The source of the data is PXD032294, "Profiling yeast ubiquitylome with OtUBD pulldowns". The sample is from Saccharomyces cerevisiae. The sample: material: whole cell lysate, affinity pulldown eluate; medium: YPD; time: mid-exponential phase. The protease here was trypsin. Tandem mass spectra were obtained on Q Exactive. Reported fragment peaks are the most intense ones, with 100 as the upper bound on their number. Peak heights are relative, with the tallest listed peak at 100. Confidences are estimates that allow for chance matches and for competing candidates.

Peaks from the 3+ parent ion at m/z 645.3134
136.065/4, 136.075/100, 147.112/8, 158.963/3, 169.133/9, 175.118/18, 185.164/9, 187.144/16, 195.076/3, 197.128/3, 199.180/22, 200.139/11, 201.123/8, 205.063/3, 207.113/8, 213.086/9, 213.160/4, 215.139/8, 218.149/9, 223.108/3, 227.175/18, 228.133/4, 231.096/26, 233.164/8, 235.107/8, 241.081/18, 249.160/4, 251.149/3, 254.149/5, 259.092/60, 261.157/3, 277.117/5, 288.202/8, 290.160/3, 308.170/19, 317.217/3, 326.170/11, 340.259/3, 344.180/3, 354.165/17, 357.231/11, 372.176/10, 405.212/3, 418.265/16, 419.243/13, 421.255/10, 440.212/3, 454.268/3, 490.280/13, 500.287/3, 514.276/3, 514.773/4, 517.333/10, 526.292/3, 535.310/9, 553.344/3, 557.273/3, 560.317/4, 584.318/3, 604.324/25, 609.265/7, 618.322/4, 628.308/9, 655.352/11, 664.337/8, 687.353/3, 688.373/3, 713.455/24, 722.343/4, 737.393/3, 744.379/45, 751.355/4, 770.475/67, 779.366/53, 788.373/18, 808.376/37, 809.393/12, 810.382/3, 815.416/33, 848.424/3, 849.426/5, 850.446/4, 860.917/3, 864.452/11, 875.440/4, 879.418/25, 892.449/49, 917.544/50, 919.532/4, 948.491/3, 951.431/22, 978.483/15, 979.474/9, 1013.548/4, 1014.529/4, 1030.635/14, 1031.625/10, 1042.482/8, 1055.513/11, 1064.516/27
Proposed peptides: {"GLHLNEDIYAGM(ox)NAMLR": 0.99}
PTMs: oxidation on M12
Chemical formula: C82H132N24O26S2
Monoisotopic mass: 1932.9186 Da
Error: -0.1 ppm
Cleavages seen: 13 of 16
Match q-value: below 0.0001
Protein: 1,3-beta-glucan synthase component FKS1 (FKS1, P38631)
Taxon: Saccharomyces cerevisiae
Matched peaks:
136.075 imm Y
175.118 y1
288.202 y2
290.160 b3-H2O
308.170 b3
405.212 internal-IYAG
419.243 y3
421.255 b4
440.212 y8 2+
490.280 y4
604.324 y5
664.337 b6
744.379 y7-CH4SO
751.355 y6
779.366 b7
808.376 y7
815.416 y8-CH4SO
864.452 a8
879.418 y8
892.449 b8
978.483 y9-CH4SO
1042.482 y9
1055.513 b9
Probable co-eluting peptide: EEIFGPVVTVAK (2+, m/z 644.86): y1 147.112, y2 218.149, b2 259.092, y3 317.217, b3 372.176, y4 418.265, y5 517.333, y7 713.455, y8 770.475, y9 917.544